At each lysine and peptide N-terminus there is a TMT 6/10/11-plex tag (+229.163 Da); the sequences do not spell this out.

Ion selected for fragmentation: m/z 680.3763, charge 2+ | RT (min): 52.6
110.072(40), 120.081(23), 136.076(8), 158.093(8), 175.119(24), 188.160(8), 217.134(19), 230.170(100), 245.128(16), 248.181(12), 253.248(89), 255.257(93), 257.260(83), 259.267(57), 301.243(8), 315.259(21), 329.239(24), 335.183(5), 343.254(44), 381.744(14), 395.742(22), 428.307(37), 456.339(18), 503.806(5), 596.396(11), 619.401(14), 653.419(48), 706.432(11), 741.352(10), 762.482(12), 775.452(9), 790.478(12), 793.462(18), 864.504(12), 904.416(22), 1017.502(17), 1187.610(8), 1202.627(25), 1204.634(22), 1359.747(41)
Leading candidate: LIYSSAFSSR, probability 0.99
Mods: only the fixed ones
Mass error: -1.2 ppm
Share of listed intensity explained: 37%
Bonds covered: 7 of 9
Protein: Plastid-lipid-associated protein 6 (KIW84_063637, A0A9D5A532)
Protein's organism: Pisum sativum
Neutral mass: 1358.738 Da
Order not fixed by the main ion series: F7-S9
Marked peaks: 230.170 -> tag ion; 343.254 -> b1; 1359.747 -> precursor; 175.119 -> y1; 120.081 -> imm(F); 904.416 -> y8; 315.259 -> a1; 456.339 -> b2; 793.462 -> b5; 1017.502 -> y9; 619.401 -> b3; 864.504 -> b6; 706.432 -> b4; 741.352 -> y7; 775.452 -> b5-18; 158.093 -> y1-17; 136.076 -> imm(Y)

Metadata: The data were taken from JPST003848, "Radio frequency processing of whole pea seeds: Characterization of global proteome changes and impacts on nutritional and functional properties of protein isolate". The origin of the sample is Lathyrus oleraceus subsp. oleraceus. Sample details: material: seed protein isolate. Proteolysis was carried out with trypsin. The instrument used was Q Exactive.